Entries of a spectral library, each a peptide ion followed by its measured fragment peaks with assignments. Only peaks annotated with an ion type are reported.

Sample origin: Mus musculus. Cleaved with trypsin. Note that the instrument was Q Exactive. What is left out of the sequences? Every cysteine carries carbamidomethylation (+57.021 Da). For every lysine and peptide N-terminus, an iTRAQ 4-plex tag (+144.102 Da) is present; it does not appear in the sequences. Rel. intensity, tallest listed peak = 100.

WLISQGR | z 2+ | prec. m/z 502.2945
101.071[6] (imm(Q))
112.087[5] (imm(R-NH3))
145.108[38] (cleaved tag)
157.108[4] (y1-H2O)
158.092[17] (y1-NH3)
159.091[4] (imm(W))
175.119[37] (y1)
215.113[11] (y2-NH3)
232.140[8] (y2)
303.195[7] (a1)
331.188[34] (b1)
343.173[6] (y3-NH3)
360.199[7] (y3)
430.204[15] (y4-NH3)
444.272[20] (b2)
447.231[34] (y4)
542.305[5] (y5-H2O)
543.288[6] (y5-NH3)
557.357[10] (b3)
560.315[53] (y5)
626.377[6] (b4-H2O)
655.387[5] (y6-H2O)
656.377[5] (y6-NH3)
673.399[100] (y6)
Certainty: probable, 95%

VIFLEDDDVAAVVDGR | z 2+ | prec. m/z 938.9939
120.081[6] (imm(F))
145.109[42] (cleaved tag)
157.109[4] (y1-H2O)
158.092[6] (y1-NH3)
171.113[4] (internal VA)
175.119[16] (y1)
215.114[5] (y2-NH3)
216.183[17] (a1)
232.140[100] (y2)
242.150[7] (internal VAA)
244.177[46] (b1)
286.138[4] (internal DVA)
347.168[8] (y3)
357.262[35] (b2)
429.210[6] (y4-NH3)
476.336[14] (a3)
504.331[23] (b3)
545.304[6] (y5)
616.341[6] (y6)
617.415[5] (b4)
786.447[30] (y8)
901.472[15] (y9)
1016.502[18] (y10)
1131.527[10] (y11)
1260.563[11] (y12)
1373.661[7] (y13)
1520.724[7] (y14)
1633.802[6] (y15)
Certainty: confident, 99%

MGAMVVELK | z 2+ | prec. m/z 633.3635
104.053[4] (imm(M))
145.108[50] (cleaved tag)
171.149[3] (internal VV-CO)
199.144[4] (internal VV)
203.121[4] (internal MV-CO)
229.118[6] (internal VE)
231.116[4] (internal MV)
248.155[13] (a1)
260.106[18] (internal GAM)
276.149[15] (b1)
291.215[100] (y1)
302.154[3] (internal AMV)
328.187[3] (internal VVE)
330.184[3] (internal MVV)
333.171[10] (b2)
359.174[14] (internal GAMV)
376.213[32] (a3)
404.208[88] (b3)
404.299[96] (y2)
507.255[25] (a4)
515.331[23] (y3-H2O)
533.342[45] (y3)
535.249[88] (b4)
624.360[4] (parent-H2O^2+)
731.479[27] (y5)
733.387[21] (b6)
834.435[3] (a7)
862.429[19] (b7)
862.521[20] (y6)
933.557[6] (y7)
975.510[3] (b8)
990.579[30] (y8)
Certainty: confident, 99%

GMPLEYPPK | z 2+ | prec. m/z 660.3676
136.076[27] (imm(Y))
145.108[30] (cleaved tag)
174.135[9] (a1)
183.149[13] (internal PL-CO)
202.130[33] (b1)
211.144[12] (internal PL)
291.215[85] (y1)
305.176[23] (a2)
333.171[34] (b2)
340.186[15] (internal PLE)
388.268[48] (y2)
467.309[5] (y3-H2O)
485.321[100] (y3)
503.253[7] (internal PLEY)
515.313[7] (a4)
543.309[14] (b4)
644.354[6] (a5)
648.384[15] (y4)
672.350[27] (b5)
835.413[6] (b6)
987.559[7] (y7)
Certainty: confident, 99%